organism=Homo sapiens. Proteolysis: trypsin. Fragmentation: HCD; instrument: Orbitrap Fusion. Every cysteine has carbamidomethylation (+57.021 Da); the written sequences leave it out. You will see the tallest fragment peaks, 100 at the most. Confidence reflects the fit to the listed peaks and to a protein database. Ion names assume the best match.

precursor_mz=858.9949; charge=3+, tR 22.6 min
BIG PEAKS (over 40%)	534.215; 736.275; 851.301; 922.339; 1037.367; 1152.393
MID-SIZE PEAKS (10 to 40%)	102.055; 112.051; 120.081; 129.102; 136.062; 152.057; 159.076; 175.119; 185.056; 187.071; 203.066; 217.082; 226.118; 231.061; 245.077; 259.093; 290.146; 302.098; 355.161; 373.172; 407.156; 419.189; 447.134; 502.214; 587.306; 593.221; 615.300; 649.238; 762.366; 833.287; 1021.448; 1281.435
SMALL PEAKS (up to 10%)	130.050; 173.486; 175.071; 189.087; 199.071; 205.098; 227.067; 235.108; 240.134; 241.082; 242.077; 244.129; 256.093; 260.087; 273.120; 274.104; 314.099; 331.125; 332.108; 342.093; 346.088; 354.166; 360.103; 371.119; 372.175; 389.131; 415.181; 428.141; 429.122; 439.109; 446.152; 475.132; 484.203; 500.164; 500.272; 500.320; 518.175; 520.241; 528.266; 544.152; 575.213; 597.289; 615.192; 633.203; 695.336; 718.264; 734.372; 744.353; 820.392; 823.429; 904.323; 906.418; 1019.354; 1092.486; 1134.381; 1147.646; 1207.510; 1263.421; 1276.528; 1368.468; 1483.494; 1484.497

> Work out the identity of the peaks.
[(175.119, "y1 +R"), (290.146, "y2 +D"), (419.189, "y3 +E"), (534.215, "y4 +D"), (649.238, "y5 +D"), (736.275, "y6 +S"), (851.301, "y7 +D"), (922.339, "y8 +A"), (1037.367, "y9 +D"), (1152.393, "y10 +D"), (1281.435, "y11 +E"), (1368.468, "y12 +S"), (1483.494, "y13 +D"), (244.129, "b2 +DK"), (373.172, "b3 +E"), (502.214, "b4 +E"), (615.300, "b5 +I"), (762.366, "b6 +F"), (906.418, "b8 +GS"), (1021.448, "b9 +D"), (1092.486, "b10 +A"), (1207.510, "b11 +D"), (273.120, "y2-NH3"), (718.264, "y6-H2O"), (833.287, "y7-H2O"), (904.323, "y8-H2O"), (1019.354, "y9-H2O"), (1134.381, "y10-H2O"), (1263.421, "y11-H2O"), (226.118, "b2-H2O"), (355.161, "b3-H2O"), (484.203, "b4-H2O"), (597.289, "b5-H2O"), (744.353, "b6-H2O"), (1276.528, "b12-H2O"), (587.306, "a5"), (734.372, "a6"), (159.076, "DA-CO internal"), (175.071, "SD-CO internal"), (185.056, "SD-H2O internal"), (187.071, "DA internal"), (189.087, "SE-CO internal"), (199.071, "SE-H2O internal"), (203.066, "SD internal"), (205.098, "FG internal"), (217.082, "SE internal"), (227.067, "ED-H2O internal"), (231.061, "DD internal"), (241.082, "EE-H2O internal"), (242.077, "GSD-H2O internal"), (245.077, "ED internal"), (256.093, "SDA-H2O internal"), (259.093, "EE internal"), (260.087, "GSD internal"), (274.104, "SDA internal"), (302.098, "DAD internal"), (314.099, "DSE-H2O internal"), (331.125, "GSDA internal"), (332.108, "DSE internal"), (342.093, "EDD-H2O internal"), (354.166, "EEI-H2O internal"), (360.103, "EDD internal"), (372.175, "EEI internal"), (389.131, "SDAD internal"), (407.156, "FGSD internal"), (447.134, "DSED internal"), (475.132, "DDED internal"), (500.272, "KEEI internal"), (102.055, "imm(E)"), (120.081, "imm(F)"), (1484.497, "y13 isotope")]

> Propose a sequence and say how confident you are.
* DKEEIFGSDADSEDDADSDDEDR: confident, 99%

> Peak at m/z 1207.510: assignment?
The annotation at m/z 1207.510 is b11, which stands for the first 11 residues (DKEEIFGSDAD), charge 1+.

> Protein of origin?
RNA polymerase II-associated factor 1 homolog (PAF1, Q8N7H5), residues 449 to 471.

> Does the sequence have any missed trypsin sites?
The sequence shows 1: after K2.

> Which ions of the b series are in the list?
b2, b3, b4, b5, b6, b8, b9, b10 and b11.